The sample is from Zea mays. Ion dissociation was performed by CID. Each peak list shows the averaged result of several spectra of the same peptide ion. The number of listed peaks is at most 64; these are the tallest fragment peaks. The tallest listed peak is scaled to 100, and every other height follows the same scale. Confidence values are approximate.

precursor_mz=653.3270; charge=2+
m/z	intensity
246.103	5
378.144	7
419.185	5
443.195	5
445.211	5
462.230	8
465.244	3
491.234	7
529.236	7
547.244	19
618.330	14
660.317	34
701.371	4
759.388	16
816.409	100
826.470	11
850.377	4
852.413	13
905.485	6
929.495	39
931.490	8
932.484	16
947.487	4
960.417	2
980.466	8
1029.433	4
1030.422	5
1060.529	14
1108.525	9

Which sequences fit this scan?
SSAMLGVLQEDR, near certain

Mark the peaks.
  419.185 y3
  660.317 y5
  816.409 y7
  929.495 y8
  465.244 y8^2
  1060.529 y9
  246.103 b3
  547.244 b6
  759.388 b8
  529.236 b6-18

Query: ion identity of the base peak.
What appears at m/z 816.409 is y7, namely the last 7 residues (GVLQEDR), charge 1+.

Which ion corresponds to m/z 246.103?
m/z 246.103 is b3: the first 3 residues (SSA), charge 1+.

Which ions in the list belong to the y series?
y3, y5, y7, y8 and y9.